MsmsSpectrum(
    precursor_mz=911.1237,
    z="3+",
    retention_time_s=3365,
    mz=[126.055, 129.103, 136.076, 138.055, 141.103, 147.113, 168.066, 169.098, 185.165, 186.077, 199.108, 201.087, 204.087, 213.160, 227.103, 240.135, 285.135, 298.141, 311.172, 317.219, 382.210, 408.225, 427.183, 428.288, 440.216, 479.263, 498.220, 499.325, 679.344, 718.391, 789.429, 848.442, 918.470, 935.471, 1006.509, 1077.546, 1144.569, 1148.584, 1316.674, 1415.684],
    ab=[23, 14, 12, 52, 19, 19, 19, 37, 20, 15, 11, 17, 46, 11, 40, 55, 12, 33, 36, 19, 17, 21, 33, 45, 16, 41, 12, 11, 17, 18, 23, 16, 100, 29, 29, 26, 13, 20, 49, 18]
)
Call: APAPAAPAAAEPQ[Deamidated]AEAPAAAASSEQ[Deamidated]SVAVK, 95%
Mods: deamidation on Q13 and deamidation on Q25
Molecular formula: C117H187N31O44
Precursor error: +5.3 ppm
Protein: Brain acid soluble protein 1 (Basp1, Q91XV3)
Position in protein: 196-225
Organism: Mus musculus
Measured neutral mass: 2730.349 Da
Stretches of unproven order: A1-P2, P4-A5, P7-A9, P12-Q13, A14-A16, P17-A18, S23-V27, A28-V29
Peak identities:
- 147.113: y1+
- 317.219: y3+
- 848.442: y8+
- 935.471: y9+
- 1006.509: y10+
- 1077.546: y11+
- 1148.584: y12+
- 1316.674: y14+
- 169.098: b2+
- 240.135: b3+
- 408.225: b5+
- 479.263: b6+
- 718.391: b9+
- 789.429: b10+
- 918.470: b11+
- 1144.569: b13+
- 1415.684: b16+
- 129.103: y1-H2O+
- 141.103: a2+
- 199.108: int(EP-CO)
- 201.087: int(AE)
- 227.103: int(EP)
- 298.141: int(AEP)
- 311.172: int(APAA)
- 382.210: int(PAAAA)
- 427.183: int(AEPQ[Deamidated])
- 440.216: int(PAAAE)
- 498.220: int(PQ[Deamidated]AEA)

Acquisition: Sample details: organism: Mus musculus; material: brain; treatment: sialidase. Enzymatic digestion was performed using trypsin. Instrument: Orbitrap Fusion Lumos; fragmentation: HCD.